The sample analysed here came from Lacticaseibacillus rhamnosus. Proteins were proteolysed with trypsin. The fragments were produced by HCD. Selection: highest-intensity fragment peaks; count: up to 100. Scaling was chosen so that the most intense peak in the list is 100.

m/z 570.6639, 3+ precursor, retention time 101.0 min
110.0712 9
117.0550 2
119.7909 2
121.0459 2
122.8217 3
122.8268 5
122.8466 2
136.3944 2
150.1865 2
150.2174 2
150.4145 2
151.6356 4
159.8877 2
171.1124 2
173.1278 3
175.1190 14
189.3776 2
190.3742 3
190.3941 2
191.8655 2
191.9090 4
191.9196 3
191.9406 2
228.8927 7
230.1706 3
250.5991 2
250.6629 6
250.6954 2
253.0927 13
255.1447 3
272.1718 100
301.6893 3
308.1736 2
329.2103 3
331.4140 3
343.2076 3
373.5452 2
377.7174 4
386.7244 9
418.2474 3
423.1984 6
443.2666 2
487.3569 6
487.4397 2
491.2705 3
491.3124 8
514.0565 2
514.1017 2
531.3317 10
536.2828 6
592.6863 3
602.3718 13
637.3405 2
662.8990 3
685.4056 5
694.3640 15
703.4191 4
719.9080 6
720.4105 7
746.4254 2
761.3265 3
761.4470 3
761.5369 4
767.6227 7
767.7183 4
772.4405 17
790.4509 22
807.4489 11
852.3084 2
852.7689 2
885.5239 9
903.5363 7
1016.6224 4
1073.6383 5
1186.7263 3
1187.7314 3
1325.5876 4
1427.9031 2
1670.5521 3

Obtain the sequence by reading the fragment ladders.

The precursor ion at m/z 570.6639 carries charge 3+, so its neutral mass is 1708.970 Da.

The y ions, taken from the C-terminus, build up from water plus a proton (19.018):
y1 175.1190: +156.1012 = R
y2 272.1718: +97.0528 = P
y ion 637.3405: +365.1687 = residues left unassigned
y ion 694.3640: +57.0235 = G
y ion 807.4489: +113.0849 = L/I
From the last y ion to the intact peptide (MH+): 902.53 = residues left unassigned

b series, N-terminal residue first, counted from a proton (1.007):
b2 418.2474: +417.2401 = a gap that may be G + M, or S + T, after taking off the terminal +229.16 (this step gives no order)
b3 531.3317: +113.0843 = L/I
b4 602.3718: +71.0401 = A
b5 703.4191: +101.0473 = T
b6 790.4509: +87.0318 = S
b7 903.5363: +113.0854 = L/I
b8 1016.6224: +113.0861 = L/I
b9 1073.6383: +57.0159 = G
b10 1186.7263: +113.0880 = L/I

The complement of y 272.1718 lies 252.09 from b 1186.7263: a gap that may be D + H (this step gives no order)

Together the steps give (417.2401 Da)LATSLLGL(252.09 Da)PR, with each open stretch written as its mass. Each L may be isoleucine.

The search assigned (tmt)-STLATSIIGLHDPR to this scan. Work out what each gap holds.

417.2401 Da is (tmt)-ST, whose residues add up to 417.243.
252.09 Da is HD, whose residues add up to 252.086.
The whole peptide comes to 1708.967 Da, against 1708.970 measured.

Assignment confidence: 99%
Marked peaks:
| m/z | ion |
|---|---|
| 175.1190 | y1 |
| 272.1718 | y2 |
| 637.3405 | y5 |
| 694.3640 | y6 |
| 807.4489 | y7 |
| 418.2474 | b2 |
| 531.3317 | b3 |
| 602.3718 | b4 |
| 703.4191 | b5 |
| 790.4509 | b6 |
| 903.5363 | b7 |
| 1016.6224 | b8 |
| 1073.6383 | b9 |
| 1186.7263 | b10 |
| 719.9080 | b12²⁺ |
| 255.1447 | y2-NH3 |
| 685.4056 | b5-H2O |
| 772.4405 | b6-H2O |
| 885.5239 | b7-H2O |
| 171.1124 | internal IG |
| 253.0927 | internal HD |
| 308.1736 | internal GLH |
| 423.1984 | internal GLHD |
| 110.0712 | imm(H) |
| 230.1706 | whole tag |
| 720.4105 | b12²⁺ M+1 |
| 1187.7314 | b10 M+1 |